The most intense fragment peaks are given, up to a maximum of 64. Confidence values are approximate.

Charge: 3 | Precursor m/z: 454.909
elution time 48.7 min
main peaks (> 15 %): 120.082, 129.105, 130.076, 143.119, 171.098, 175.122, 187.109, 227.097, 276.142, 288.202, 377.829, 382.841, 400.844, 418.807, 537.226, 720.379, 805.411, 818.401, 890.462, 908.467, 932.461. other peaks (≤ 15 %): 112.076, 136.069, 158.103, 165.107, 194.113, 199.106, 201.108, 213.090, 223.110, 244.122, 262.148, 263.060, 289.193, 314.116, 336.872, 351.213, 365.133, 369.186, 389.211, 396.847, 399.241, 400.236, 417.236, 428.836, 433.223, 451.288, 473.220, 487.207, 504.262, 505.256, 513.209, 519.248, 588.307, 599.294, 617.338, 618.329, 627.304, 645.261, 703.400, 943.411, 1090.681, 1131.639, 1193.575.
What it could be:
#1 FQLATGQLTNNR, probability 0.90
Modified residues: none | Molecular formula: C58H95N19O19 | Calculated mass: 1361.7052 Da | Matched intensity: 17% | Cleavages seen: 6 of 11 | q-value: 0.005 | Species: Corynebacterium glutamicum | Neutral mass: 1361.705 Da
Fragment matches: 120.082 (imm. F); 175.122 (y1+); 244.122 (y4-NH3++); 276.142 (b2+); 389.211 (b3+); 504.262 (y4+); 617.338 (y5+); 618.329 (b6+)

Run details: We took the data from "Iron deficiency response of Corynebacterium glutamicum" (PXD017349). Source species: Corynebacterium glutamicum ATCC 13032. Sample conditions: strain: ATCC 13032; genotype: wild type; material: cells; medium: glucose minimal medium; time: late exponential phase; treatment: regular iron; dose: 36 µM iron. Digestion was done with trypsin. Mass spectrometer: TripleTOF 6600.